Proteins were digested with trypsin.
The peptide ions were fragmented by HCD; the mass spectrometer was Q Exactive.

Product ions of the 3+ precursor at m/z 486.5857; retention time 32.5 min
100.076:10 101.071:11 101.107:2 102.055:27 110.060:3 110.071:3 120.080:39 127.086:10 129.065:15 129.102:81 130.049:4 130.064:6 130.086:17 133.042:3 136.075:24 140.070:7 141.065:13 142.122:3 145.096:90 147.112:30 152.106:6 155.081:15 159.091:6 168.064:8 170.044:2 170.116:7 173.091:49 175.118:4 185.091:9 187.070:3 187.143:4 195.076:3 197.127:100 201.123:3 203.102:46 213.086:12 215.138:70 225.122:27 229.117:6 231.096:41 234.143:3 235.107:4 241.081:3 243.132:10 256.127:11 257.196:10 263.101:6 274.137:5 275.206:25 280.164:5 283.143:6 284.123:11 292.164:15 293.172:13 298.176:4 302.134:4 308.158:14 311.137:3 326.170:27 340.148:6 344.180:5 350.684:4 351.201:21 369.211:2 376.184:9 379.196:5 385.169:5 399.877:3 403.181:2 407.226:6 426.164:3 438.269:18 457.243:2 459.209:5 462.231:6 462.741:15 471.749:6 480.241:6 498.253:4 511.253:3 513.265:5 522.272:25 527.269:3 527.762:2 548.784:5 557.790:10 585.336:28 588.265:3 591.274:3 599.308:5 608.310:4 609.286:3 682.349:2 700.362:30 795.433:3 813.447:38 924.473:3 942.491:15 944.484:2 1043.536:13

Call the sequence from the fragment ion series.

At charge 3+, a precursor m/z of 486.5857 gives a neutral mass of 1456.735 Da.

Beginning at water plus a proton (19.018), read the y ions from the C-terminus:
y1 147.112: +128.094 = K
y2 275.206: +128.094 = K
y3 438.269: +163.063 = Y
y4 585.336: +147.067 = F
y5 700.362: +115.026 = D
y6 813.447: +113.085 = L/I
y7 942.491: +129.044 = E
y8 1043.536: +101.045 = T
Difference between MH+ and the last y ion: 414.21 = a gap, left open

Take a proton (1.007) as the start and read the b series from the N-terminus:
b2 243.132: +242.125 = maybe E + L/I, or K + N; order not shown
b3 344.180: +101.048 = T

The complement of y 1043.536 lies 71.03 from b 344.180: A

That gives [gap 242.125]TATELDFYKK; these steps do not settle the rest. Read L as L or I.

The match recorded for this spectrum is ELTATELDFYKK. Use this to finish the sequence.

EL accounts for the 242.125 gap (calc. 242.127).
Whole peptide: calculated 1456.745 Da, measured 1456.735.

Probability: 90%
Interpreted peaks: 101.107 -> immonium K | 102.055 -> a1 | 120.080 -> immonium F | 129.102 -> y1-H2O | 130.086 -> y1-NH3 | 136.075 -> immonium Y | 145.096 -> int TA-CO | 147.112 -> y1 | 155.081 -> int TA-H2O | 173.091 -> int TA | 201.123 -> int LD-CO | 203.102 -> int TE-CO | 213.086 -> int TE-H2O | 215.138 -> a2 | 225.122 -> b2-H2O | 229.117 -> int LD | 231.096 -> int TE | 235.107 -> int DF-CO | 243.132 -> b2 | 256.127 -> int TAT-H2O | 257.196 -> y2-H2O | 263.101 -> int DF | 274.137 -> int TAT | 275.206 -> y2 | 283.143 -> int FY-CO | 284.123 -> int ATE-H2O | 292.164 -> int YK | 293.172 -> y4^2+ | 302.134 -> int ATE | 311.137 -> int FY | 326.170 -> b3-H2O | 344.180 -> b3 | 350.684 -> y5^2+ | 376.184 -> int LDF | 403.181 -> int TATE | 407.226 -> y6^2+ | 426.164 -> int DFY | 438.269 -> y3 | 459.209 -> int TELD | 462.741 -> y7-H2O^2+ | 471.749 -> y7^2+ | 498.253 -> b5-H2O | 513.265 -> y8-H2O^2+ | 522.272 -> y8^2+ | 548.784 -> y9-H2O^2+ | 557.790 -> y9^2+ | 585.336 -> y4 | 599.308 -> y10-H2O^2+ | 608.310 -> y10^2+ | 682.349 -> y5-H2O | 700.362 -> y5 | 795.433 -> y6-H2O | 813.447 -> y6 | 924.473 -> y7-H2O | 942.491 -> y7 | 1043.536 -> y8